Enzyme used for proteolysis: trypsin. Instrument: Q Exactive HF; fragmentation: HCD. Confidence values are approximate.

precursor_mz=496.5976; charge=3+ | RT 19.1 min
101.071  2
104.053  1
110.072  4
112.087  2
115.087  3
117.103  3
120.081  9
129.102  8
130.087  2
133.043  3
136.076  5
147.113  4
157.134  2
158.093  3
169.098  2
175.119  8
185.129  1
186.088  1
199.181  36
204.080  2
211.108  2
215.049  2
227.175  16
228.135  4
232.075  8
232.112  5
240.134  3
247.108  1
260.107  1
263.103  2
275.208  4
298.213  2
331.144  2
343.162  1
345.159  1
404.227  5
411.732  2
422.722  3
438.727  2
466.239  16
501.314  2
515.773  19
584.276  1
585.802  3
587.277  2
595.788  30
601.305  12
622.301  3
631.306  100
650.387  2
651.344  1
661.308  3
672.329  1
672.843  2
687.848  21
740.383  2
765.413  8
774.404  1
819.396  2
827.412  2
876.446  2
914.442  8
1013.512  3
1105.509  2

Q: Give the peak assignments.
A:
imm. Q: 101.071
imm. R-NH3: 112.087
imm. C(cam): 133.043
internal-LA-CO: 157.134
y1-NH3: 158.093
y1: 175.119
internal-LA: 185.129
internal-GQ: 186.088
a2: 199.181
internal-AC[+57.0215]-CO: 204.080
b2: 227.175
internal-AC[+57.0215]: 232.075
internal-C[+57.0215]V-CO: 232.112
internal-C[+57.0215]V: 260.107
b3: 298.213
internal-AC[+57.0215]V: 331.144
internal-LAC[+57.0215]: 345.159
y8^2: 422.722
y9^2: 466.239
y10^2: 515.773
y6-NH3: 584.276
y11-NH3^2: 587.277
y11^2: 595.788
y6: 601.305
y12-H2O^2: 622.301
y12^2: 631.306
y13^2: 687.848
y7-NH3: 740.383
y8-NH3: 827.412
y9-NH3: 914.442
y10-NH3: 1013.512

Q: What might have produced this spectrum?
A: LLAC[+57.0215]VSSRPGQSGR (confidence 99%)